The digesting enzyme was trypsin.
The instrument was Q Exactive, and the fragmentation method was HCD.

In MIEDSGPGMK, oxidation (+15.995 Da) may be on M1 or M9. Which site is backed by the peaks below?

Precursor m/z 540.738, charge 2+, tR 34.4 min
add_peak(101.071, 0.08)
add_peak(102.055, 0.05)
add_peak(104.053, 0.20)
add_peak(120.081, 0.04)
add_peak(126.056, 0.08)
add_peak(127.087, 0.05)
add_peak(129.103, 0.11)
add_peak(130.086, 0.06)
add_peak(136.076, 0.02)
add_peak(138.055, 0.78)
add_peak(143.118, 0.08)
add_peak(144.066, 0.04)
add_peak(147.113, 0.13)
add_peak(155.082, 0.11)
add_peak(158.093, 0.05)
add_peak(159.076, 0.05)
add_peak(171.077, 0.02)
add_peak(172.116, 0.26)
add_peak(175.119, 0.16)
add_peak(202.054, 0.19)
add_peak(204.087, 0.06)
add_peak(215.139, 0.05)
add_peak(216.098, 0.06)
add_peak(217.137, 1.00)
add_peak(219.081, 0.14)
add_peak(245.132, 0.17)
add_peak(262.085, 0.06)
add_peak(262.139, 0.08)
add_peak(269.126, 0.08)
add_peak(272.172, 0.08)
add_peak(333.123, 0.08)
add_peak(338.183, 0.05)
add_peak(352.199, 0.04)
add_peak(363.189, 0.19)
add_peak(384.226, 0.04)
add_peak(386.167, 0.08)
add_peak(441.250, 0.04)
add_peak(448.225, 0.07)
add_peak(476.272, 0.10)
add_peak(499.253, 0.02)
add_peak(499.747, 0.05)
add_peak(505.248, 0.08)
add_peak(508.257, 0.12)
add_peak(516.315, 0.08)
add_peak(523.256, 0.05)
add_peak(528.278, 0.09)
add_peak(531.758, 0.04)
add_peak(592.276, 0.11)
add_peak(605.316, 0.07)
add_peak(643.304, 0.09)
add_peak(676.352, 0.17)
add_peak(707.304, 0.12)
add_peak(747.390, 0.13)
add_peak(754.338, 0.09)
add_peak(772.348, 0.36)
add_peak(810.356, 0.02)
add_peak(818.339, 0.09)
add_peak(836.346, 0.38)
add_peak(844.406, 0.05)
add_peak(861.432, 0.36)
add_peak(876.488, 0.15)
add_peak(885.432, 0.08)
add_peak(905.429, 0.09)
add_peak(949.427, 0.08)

y6 at 592.276, y7 at 707.304 and y8 at 836.346 can be explained by M9 but not by M1. Site assignment: M9 (MIEDSGPGM(ox)K).

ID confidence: near certain, 99%
Ions assigned:
y1 147.113
y4 448.225
y5 505.248
y6 592.276
y7 707.304
y8 836.346
y9 949.427
b2 245.132
y1-18 129.103
y1-17 130.086
y4-64 384.226
y6-64 528.278
y7-64 643.304
y8-64 772.348
y8-18 818.339
y9-64 885.432
a2 217.137
imm E 102.055
imm M 104.053